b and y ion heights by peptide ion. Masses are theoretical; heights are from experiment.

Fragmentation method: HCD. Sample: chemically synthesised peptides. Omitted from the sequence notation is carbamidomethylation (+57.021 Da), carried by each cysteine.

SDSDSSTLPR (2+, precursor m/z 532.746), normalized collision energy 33
203.0663, 100 b2
660.3675, 88 y6
862.4265, 77 y8
272.1717, 57 y2
573.3355, 55 y5
775.3945, 41 y7
486.3035, 38 y4
385.2558, 20 y3
290.0983, 20 b3
405.1252, 10 b4
175.1190, 8 y1
977.4534, 5 y9
492.1573, 5 b5
330.6874, 1 y6^2
579.1893, 1 b6
680.2369, 1 b7
431.7169, 1 y8^2

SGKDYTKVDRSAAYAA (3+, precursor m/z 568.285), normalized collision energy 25
771.8810, 100 b14^2
807.3995, 56 b15^2
690.3493, 46 b13^2
161.0921, 34 y2
808.4073, 10 y15^2
654.8307, 6 b12^2
324.1554, 4 y3
388.1827, 4 b4
715.8492, 4 y13^2
652.2937, 3 b6
923.4581, 3 y9
780.3887, 2 b7
824.3897, 2 y8
658.3357, 2 y12^2
440.2322, 2 b8^2
551.2460, 2 b5
390.6980, 2 b7^2
273.1557, 1 b3
137.0815, 1 b3^2
497.7456, 1 b9^2
779.8966, 1 y14^2
575.7962, 1 b10^2
709.3628, 1 y7
619.3122, 1 b11^2
462.2327, 1 y9^2
576.8040, 1 y11^2
526.2802, 1 y10^2
145.0608, 1 b2
879.4570, 1 b8
326.6505, 1 b6^2
994.4840, 1 b9
395.1925, 1 y4

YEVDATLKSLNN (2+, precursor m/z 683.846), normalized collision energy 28
293.1132, 100 b2
975.5106, 24 y9
1074.5790, 24 y10
789.4465, 18 y7
575.3148, 15 y5
247.1037, 15 y2
688.3988, 13 y6
860.4836, 12 y8
133.0608, 11 y1
392.1816, 11 b3
507.2086, 7 b4
578.2457, 4 b5
1120.5885, 3 b10
1234.6313, 3 b11
537.7931, 3 y10^2
447.2198, 3 y4
679.2933, 2 b6
1007.5044, 2 b9
617.8193, 2 b11^2
1203.6216, 2 y11
792.3774, 2 b7
360.1878, 1 y3
920.4724, 1 b8
602.3144, 1 y11^2
504.2558, 1 b9^2
430.7455, 1 y8^2
395.2269, 1 y7^2
560.7979, 1 b10^2

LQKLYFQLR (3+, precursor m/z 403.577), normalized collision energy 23
484.2898, 100 y7^2
548.3191, 75 y8^2
416.2616, 59 y3
563.3300, 51 y4
288.2030, 27 y2
726.3933, 24 y5
839.4774, 21 y6
242.1499, 16 b2
282.1686, 12 y4^2
175.1190, 11 y1
646.3923, 9 b5
483.3289, 7 b4
370.2449, 7 b3
397.2340, 5 b6^2
323.6998, 5 b5^2
363.7003, 3 y5^2
793.4607, 3 b6
420.2423, 2 y6^2
208.6344, 1 y3^2
461.2633, 1 b7^2
967.5724, 1 y7

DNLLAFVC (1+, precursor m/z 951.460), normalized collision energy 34
343.1612, 100 b3
230.0771, 78 b2
179.0485, 41 y1
456.2453, 34 b4
527.2824, 28 b5
278.1169, 28 y2
674.3508, 8 b6
425.1853, 7 y3
496.2224, 2 y4
773.4192, 1 b7

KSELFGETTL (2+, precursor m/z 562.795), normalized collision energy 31
233.1496, 100 y2
132.1019, 94 y1
791.3934, 77 b7
892.4411, 71 b8
605.3293, 67 b5
993.4888, 51 b9
458.2609, 38 b4
662.3508, 35 b6
345.1768, 18 b3
334.1973, 12 y3
216.1343, 7 b2
396.2003, 5 b7^2

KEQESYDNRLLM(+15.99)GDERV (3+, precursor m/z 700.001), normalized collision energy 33
403.2299, 100 y3
609.8166, 35 y10^2
667.3301, 24 y11^2
985.4496, 16 y16^2
792.3777, 15 y13^2
920.9283, 14 y15^2
848.3858, 12 b14^2
274.1874, 12 y2
258.1448, 9 b2
856.8990, 9 y14^2
386.2034, 9 b3
575.2784, 7 y5
912.9070, 5 b15^2
748.8618, 5 y12^2
722.3138, 5 y6
632.3018, 4 b10^2
515.2460, 4 b4
575.7598, 3 b9^2
688.8439, 3 b11^2
835.3978, 2 y7
118.0863, 2 y1
765.3414, 2 b6
990.9576, 2 b16^2
518.2569, 2 y4
552.7952, 1 y9^2
948.4819, 1 y8
790.8723, 1 b13^2
418.2025, 1 y7^2